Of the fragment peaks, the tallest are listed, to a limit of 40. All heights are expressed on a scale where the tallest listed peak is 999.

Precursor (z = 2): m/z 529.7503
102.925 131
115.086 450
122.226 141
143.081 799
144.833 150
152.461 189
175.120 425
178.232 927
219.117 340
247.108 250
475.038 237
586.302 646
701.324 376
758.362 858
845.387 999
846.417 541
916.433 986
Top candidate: AAASGDFYTR
Probability correct: 0.99
Other possibilities: none found
Mods: none | Formula: C46H67N13O16 | Calculated mass: 1057.4829 Da | Share of listed intensity explained: 66% | Backbone bonds with an ion: 6 of 9 | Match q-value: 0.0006 | Protein: Uncharacterized protein (I4F81_002106, A0ACC3BP45) | Precursor neutral mass: 1057.486 Da | Order taken from the database: F7-T9
Fragment ions: y7+ = 845.387 | y8+ = 916.433 | y6+ = 758.362 | b2+ = 143.081 | y4+ = 586.302 | a2+ = 115.086 | y1+ = 175.120 | y5+ = 701.324

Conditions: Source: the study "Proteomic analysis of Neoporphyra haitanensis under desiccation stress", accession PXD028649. This one is from Pyropia haitanensis. Conditions of this sample: material: thalli; treatment: hydrated (control). Digested with trypsin. How were the spectra acquired? On Orbitrap Fusion Lumos, using HCD.